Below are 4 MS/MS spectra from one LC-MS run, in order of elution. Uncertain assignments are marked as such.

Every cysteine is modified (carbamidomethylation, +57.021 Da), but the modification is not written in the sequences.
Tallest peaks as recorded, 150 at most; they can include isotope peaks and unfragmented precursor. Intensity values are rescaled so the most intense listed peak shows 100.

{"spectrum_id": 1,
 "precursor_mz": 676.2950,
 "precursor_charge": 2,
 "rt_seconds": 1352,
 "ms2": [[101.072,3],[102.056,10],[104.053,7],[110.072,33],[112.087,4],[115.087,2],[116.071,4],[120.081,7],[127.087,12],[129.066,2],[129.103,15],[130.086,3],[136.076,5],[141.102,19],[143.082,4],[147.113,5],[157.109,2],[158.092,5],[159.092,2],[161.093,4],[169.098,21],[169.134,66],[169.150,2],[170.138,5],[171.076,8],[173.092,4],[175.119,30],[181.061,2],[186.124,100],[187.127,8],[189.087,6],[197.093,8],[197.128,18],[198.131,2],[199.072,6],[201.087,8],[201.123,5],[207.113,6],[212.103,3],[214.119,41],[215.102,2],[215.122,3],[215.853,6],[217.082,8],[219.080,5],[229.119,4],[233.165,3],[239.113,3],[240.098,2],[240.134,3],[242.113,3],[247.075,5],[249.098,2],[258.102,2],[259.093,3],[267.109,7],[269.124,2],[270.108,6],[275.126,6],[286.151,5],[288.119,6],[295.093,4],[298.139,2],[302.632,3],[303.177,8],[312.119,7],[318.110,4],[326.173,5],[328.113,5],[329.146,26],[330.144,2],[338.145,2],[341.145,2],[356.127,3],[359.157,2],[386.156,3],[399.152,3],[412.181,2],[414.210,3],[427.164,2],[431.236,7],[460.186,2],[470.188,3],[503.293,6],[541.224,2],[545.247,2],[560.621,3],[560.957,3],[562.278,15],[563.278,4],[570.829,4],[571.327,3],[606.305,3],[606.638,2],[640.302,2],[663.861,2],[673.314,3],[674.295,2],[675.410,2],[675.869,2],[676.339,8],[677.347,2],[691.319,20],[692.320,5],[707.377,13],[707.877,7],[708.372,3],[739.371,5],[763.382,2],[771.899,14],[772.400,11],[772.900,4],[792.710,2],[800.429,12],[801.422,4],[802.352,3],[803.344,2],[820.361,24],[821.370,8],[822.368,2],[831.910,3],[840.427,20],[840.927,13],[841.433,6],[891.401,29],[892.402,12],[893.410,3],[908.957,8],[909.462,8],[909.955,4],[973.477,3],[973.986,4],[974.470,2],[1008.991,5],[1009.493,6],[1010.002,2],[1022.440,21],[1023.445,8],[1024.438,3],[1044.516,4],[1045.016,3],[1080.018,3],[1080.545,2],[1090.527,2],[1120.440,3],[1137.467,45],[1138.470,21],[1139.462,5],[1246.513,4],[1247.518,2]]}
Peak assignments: y1+ +R 175.119 | y2+ +Q 303.177 | y3+ +Q 431.236 | y4+ +M 562.278 | y5+ +E 691.319 | y6+ +E 820.361 | y7+ +A 891.401 | y8+ +M 1022.440 | y9+ +D 1137.467 | b2+ +NV 214.119 | b3+ +D 329.146 | b4+ +M 460.186 | y1-H2O+ 157.109 | y1-NH3+ 158.092 | y2-NH3+ 286.151 | y3-NH3+ 414.210 | y4-NH3+ 545.247 | y5-H2O+ 673.314 | y5-NH3+ 674.295 | y6-H2O+ 802.352 | y6-NH3+ 803.344 | y9-NH3+ 1120.440 | b2-NH3+ 197.093 | b3-NH3+ 312.119 | a2+ 186.124 | int(AE-CO) 173.092 | int(AE) 201.087 | int(VD) 215.102 | int(DM-CO) 219.080 | int(DM) 247.075 | int(EE) 259.093 | int(DMA) 318.110 | immonium Q 101.072 | immonium E 102.056 | immonium M 104.053 | immonium R-NH3 112.087 | a2+ isotope 187.127 | b2+ isotope 215.122 | y4+ isotope 563.278 | y5+ isotope 692.320 | y6+ isotope 821.370 | y6+ 2nd isotope 822.368 | y7+ isotope 892.402 | y7+ 2nd isotope 893.410 | y8+ isotope 1023.445 | y9+ isotope 1138.470
Call: NVDMAEEMQQR isolated at M+1
ID confidence: 99%

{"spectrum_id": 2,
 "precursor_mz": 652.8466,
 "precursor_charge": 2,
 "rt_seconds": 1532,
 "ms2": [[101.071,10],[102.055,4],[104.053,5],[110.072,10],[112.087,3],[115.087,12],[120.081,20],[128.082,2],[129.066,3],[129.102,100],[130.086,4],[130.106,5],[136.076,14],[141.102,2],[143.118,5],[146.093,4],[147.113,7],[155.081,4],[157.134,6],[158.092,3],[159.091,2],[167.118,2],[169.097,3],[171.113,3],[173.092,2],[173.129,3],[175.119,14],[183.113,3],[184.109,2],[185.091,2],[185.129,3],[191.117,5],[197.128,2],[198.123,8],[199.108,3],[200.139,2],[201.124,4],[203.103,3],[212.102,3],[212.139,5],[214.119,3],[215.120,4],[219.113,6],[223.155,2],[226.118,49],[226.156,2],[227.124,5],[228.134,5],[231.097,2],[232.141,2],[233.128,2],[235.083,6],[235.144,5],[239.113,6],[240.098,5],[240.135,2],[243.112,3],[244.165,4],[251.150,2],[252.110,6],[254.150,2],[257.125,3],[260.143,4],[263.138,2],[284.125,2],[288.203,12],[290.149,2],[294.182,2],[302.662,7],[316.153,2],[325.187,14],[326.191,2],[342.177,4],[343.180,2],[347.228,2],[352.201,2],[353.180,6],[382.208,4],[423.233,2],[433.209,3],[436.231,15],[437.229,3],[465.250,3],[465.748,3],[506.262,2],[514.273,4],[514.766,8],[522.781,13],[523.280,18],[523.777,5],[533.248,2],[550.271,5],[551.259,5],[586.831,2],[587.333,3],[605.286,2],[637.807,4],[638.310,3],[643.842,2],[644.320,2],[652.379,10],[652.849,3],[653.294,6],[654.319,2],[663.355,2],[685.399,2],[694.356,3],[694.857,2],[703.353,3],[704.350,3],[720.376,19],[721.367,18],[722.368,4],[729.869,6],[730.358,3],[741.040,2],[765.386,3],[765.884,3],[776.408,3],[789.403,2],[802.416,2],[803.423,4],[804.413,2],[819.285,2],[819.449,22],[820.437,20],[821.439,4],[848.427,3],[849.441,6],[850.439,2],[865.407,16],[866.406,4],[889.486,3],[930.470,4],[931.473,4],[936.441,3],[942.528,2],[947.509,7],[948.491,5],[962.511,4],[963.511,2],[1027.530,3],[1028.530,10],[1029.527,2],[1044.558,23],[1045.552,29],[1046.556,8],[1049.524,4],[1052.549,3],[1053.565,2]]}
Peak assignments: y1+ +R 175.119 | y2+ +G 232.141 | y4+ +GF 436.231 | y5+ +N 550.271 | y6+ +I 663.355 | y7+ +G 720.376 | y8+ +V 819.449 | y9+ +Q 947.509 | y10+ +P 1044.558 | y10++ 522.781 | y11++ +K 586.831 | b2+ +MK 260.143 | y1-NH3+ 158.092 | y5-NH3+ 533.248 | y7-NH3+ 703.353 | y8-NH3+ 802.416 | y9-NH3+ 930.470 | y10-NH3+ 1027.530 | y10-NH3++ 514.273 | b2-NH3+ 243.112 | p-NH3++ 643.842 | int(PQV) 325.187 | int(GING) 342.177 | int(PQVG) 382.208 | immonium Q 101.071 | immonium M 104.053 | immonium R-NH3 112.087 | immonium F 120.081 | int(PQV) isotope 326.191 | y10++ isotope 523.280 | y10++ 2nd isotope 523.777 | y11++ isotope 587.333 | y8-NH3+ isotope 803.423 | y9-NH3+ isotope 931.473 | y10-NH3+ isotope 1028.530 | y10-NH3+ 2nd isotope 1029.527 | y10+ isotope 1045.552 | y10+ 2nd isotope 1046.556
Call: MKPQVGINGFGR isolated at M+1
ID confidence: 65%
Lower-ranked matches: MKPQVGIN[+0.9840]GFGR (15%); MKPQ[+0.9840]VGINGFGR (10%)

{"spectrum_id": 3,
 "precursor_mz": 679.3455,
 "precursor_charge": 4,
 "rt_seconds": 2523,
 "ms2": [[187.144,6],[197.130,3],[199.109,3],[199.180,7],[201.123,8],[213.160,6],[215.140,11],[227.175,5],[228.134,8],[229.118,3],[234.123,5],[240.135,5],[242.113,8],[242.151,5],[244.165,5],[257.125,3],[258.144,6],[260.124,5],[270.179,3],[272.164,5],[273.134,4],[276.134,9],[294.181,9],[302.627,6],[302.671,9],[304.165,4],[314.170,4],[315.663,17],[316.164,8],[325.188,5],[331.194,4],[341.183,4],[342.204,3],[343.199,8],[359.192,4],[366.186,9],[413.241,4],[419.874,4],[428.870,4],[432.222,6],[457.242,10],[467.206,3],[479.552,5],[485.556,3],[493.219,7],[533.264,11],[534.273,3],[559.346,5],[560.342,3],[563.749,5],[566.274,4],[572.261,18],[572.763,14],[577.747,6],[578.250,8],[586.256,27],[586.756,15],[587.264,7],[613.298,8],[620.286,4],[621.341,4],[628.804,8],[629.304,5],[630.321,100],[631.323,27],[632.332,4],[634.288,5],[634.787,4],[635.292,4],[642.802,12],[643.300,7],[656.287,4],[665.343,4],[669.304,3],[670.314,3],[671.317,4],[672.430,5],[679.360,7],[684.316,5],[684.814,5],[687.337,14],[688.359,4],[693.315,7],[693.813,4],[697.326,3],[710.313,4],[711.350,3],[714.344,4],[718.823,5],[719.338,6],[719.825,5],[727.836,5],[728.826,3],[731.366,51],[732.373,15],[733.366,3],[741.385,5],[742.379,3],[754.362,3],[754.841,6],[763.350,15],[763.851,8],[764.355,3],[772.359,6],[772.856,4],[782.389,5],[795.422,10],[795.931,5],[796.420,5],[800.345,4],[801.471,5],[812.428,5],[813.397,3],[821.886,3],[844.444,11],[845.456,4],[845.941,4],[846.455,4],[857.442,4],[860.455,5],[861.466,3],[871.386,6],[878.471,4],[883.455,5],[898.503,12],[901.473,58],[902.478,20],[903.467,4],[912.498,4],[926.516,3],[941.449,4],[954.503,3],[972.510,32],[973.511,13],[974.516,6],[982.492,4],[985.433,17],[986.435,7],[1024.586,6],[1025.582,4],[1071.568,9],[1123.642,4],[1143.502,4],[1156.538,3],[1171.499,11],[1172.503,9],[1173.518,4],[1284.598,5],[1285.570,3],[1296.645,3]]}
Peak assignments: y2+ +ER 304.165 | y3+ +Q 432.222 | y4+ +T 533.264 | y5+ +P 630.321 | y5++ 315.663 | y6+ +T 731.366 | y6++ 366.186 | y7+ +I 844.444 | y8+ +G 901.473 | y9+ +A 972.510 | y10+ +V 1071.568 | y12++ +AV 621.341 | y22+++ 813.397 | b2+ +FQ 276.134 | b5+ +QQH 669.304 | b6+ +M 800.345 | b7+ +A 871.386 | b8+ +N 985.433 | b8++ 493.219 | b9+ +W 1171.499 | b9++ 586.256 | b10+ +I 1284.598 | b10++ 642.802 | b11++ +T 693.315 | b13++ +SA 772.359 | b14++ +V 821.886 | y5-NH3+ 613.298 | y6-NH3+ 714.344 | y8-H2O+ 883.455 | y9-H2O+ 954.503 | b9-NH3++ 577.747 | b10-NH3++ 634.288 | b11-H2O++ 684.316 | b11-NH3++ 684.814 | b12-H2O++ 727.836 | b13-H2O++ 763.350 | int(IT-CO) 187.144 | int(IT-H2O) 197.130 | int(TP) 199.109 | int(IT) 215.140 | int(VAG) 228.134 | int(SAV-H2O) 240.135 | int(TSA-H2O) 242.113 | int(AGI) 242.151 | int(QQ) 257.125 | int(SAV) 258.144 | int(TSA) 260.124 | int(AVV) 270.179 | int(AGIT) 343.199 | int(TSAV) 359.192 | int(ITPT) 413.241 | y5++ isotope 316.164 | y4+ isotope 534.273 | b9-NH3++ isotope 578.250 | b9++ isotope 586.756 | y5+ isotope 631.323 | y5+ 2nd isotope 632.332 | b10-NH3++ isotope 634.787 | b10-NH3++ 2nd isotope 635.292 | b10++ isotope 643.300 | b11++ isotope 693.813 | y6+ isotope 732.373 | b13-H2O++ isotope 763.851 | b13-H2O++ 2nd isotope 764.355 | b13++ isotope 772.856 | y8+ isotope 902.478 | y9+ isotope 973.511 | y9+ 2nd isotope 974.516 | b8+ isotope 986.435 | b9+ isotope 1172.503
Call: FQQQHMANWITSAVVAGITPTQER isolated at M+1
ID confidence: 99%

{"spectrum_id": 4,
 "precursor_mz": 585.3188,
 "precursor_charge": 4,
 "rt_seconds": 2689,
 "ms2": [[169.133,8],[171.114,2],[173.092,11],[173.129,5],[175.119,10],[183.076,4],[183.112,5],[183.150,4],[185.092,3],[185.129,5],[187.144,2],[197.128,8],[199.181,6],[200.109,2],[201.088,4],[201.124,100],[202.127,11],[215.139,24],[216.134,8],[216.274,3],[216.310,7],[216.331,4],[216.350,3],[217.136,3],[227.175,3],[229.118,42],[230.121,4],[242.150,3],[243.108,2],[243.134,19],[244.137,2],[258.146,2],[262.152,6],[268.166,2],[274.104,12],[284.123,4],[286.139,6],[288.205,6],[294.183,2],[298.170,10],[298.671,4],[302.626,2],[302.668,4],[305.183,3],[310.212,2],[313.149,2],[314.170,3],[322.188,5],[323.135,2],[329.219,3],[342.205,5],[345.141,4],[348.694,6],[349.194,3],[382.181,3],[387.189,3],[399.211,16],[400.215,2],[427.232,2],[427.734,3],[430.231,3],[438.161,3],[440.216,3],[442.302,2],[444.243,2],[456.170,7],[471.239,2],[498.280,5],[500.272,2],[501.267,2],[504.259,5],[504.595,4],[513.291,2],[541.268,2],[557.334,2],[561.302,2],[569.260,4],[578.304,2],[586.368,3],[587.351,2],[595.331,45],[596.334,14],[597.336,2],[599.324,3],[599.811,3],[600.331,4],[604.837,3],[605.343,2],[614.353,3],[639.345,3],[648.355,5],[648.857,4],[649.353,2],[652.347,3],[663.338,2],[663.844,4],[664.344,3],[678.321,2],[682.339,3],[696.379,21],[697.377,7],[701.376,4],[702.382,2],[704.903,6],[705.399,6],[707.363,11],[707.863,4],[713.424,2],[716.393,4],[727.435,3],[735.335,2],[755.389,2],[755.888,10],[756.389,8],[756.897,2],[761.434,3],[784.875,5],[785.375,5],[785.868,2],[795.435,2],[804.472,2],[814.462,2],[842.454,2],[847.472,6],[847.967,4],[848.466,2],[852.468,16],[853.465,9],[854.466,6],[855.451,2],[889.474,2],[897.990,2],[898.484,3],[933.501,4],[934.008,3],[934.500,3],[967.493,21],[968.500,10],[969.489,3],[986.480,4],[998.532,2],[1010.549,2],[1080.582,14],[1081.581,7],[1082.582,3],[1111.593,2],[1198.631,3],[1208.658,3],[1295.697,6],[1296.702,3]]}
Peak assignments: y1+ +R 175.119 | y2+ +S 262.152 | y3+ +H 399.211 | y3++ 200.109 | y4+ +V 498.280 | y5+ +P 595.331 | y5++ 298.170 | y6+ +T 696.379 | y6++ 348.694 | y7+ +V 795.435 | y8+ +G 852.468 | y9+ +D 967.493 | y10+ +I 1080.582 | y11+ +K 1208.658 | y11++ 604.837 | y12+ +S 1295.697 | y12++ 648.355 | y13++ +L 704.903 | y14++ +I 761.434 | y16++ +GD 847.472 | y17++ +T 897.990 | y18++ +A 933.501 | b2+ +DI 229.118 | b3+ +I 342.205 | b4+ +E 471.239 | y3-NH3+ 382.181 | y5-NH3+ 578.304 | y12-H2O++ 639.345 | y17-NH3++ 889.474 | b7-H2O+ 682.339 | a2+ 201.124 | int(PV-CO) 169.133 | int(AT) 173.092 | int(EA-H2O) 183.076 | int(PV) 197.128 | int(II-CO) 199.181 | int(EA) 201.088 | int(IE-CO) 215.139 | int(SK) 216.134 | int(II) 227.175 | int(IE) 243.134 | int(GVT) 258.146 | int(TGD) 274.104 | int(GDI) 286.139 | int(IEA) 314.170 | int(LSK) 329.219 | int(ATGD) 345.141 | int(TGDI) 387.189 | int(ILSK) 442.302 | int(SKID) 444.243 | a2+ isotope 202.127 | b2+ isotope 230.121 | int(IE) isotope 244.137 | y5++ isotope 298.671 | y6++ isotope 349.194 | y3+ isotope 400.215 | y5+ isotope 596.334 | y5+ 2nd isotope 597.336 | y11++ isotope 605.343 | y12++ isotope 648.857 | y12++ 2nd isotope 649.353 | y6+ isotope 697.377 | y13++ isotope 705.399 | y16++ isotope 847.967 | y16++ 2nd isotope 848.466 | y8+ isotope 853.465 | y8+ 2nd isotope 854.466 | y17++ isotope 898.484 | y18++ isotope 934.008 | y9+ isotope 968.500 | y10+ isotope 1081.581 | y10+ 2nd isotope 1082.582 | y12+ isotope 1296.702
Call: DIIEATGDILSKIDGVTPVHSR isolated at M+2
ID confidence: 99%

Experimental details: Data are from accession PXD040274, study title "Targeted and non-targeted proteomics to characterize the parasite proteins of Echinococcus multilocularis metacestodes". The sample was sourced from Echinococcus multilocularis. The peptides come from proteins digested with trypsin. Note that fragmentation was by HCD.